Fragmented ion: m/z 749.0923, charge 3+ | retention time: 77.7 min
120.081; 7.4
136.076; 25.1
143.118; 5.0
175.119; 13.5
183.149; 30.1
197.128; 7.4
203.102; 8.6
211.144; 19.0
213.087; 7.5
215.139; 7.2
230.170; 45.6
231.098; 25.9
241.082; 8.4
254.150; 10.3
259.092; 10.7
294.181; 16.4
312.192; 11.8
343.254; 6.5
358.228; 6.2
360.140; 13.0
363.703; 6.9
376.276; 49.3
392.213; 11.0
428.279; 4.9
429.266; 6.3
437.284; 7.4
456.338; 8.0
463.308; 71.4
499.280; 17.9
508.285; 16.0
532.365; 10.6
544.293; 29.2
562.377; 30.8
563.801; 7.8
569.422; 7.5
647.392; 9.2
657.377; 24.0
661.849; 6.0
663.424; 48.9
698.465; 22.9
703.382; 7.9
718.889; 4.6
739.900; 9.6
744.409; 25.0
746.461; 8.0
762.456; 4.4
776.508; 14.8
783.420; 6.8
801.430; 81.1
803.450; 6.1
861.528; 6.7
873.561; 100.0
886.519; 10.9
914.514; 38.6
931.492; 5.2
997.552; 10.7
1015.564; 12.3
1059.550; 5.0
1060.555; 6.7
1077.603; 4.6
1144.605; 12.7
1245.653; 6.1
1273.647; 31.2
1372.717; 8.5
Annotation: y1 +K[+229.1629] 376.28 | y2 +S 463.31 | y3 +V 562.38 | y4 +T 663.42 | y5 +L 776.51 | y6 +P 873.56 | y6^2+ 437.28 | b1 +[+229.1629]-Q 358.23 | b2 +A 429.27 | b3 +D 544.29 | b4 +L 657.38 | b5 +S 744.41 | b6 +G 801.43 | b7 +I 914.51 | b8 +T 1015.56 | b9 +E 1144.61 | b10 +E 1273.65 | b11 +V 1372.72 | y6-18^2+ 428.28 | b6-18 783.42 | b8-18 997.55 | a7 886.52 | a10 1245.65 | int PL-28 183.15 | int VP 197.13 | int TE-28 203.10 | int PL 211.14 | int TE-18 213.09 | int IT 215.14 | int TE 231.10 | int EE-18 241.08 | int EE 259.09 | int PLT-18 294.18 | int PLT 312.19 | int TEE 360.14 | whole tag 230.17
Best match: [+229.1629]-QADLSGITEEVPLTVSK[+229.1629]
Confidence in the match: confident, 99%
Modifications: a TMT 6/10/11-plex tag on the N-terminus and a TMT 6/10/11-plex tag on K17 | Elemental formula: C93[13C]8H171N21[15N]2O33 | Monoisotopic mass: 2244.2619 Da | Mass error: -3.0 ppm | Matched intensity: 77% | Bond coverage: 16 of 16

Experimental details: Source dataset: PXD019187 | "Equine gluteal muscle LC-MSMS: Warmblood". The sample was obtained from Equus caballus. Experimental condition: strain: Warmblood; material: gluteus medius muscle; mixed groups: myofibrillar myopathy and control horses in one TMT10 set; extract: RIPA buffer protein extract, tryptic peptides. Proteins were proteolysed with trypsin. Acquisition was done on Q Exactive HF.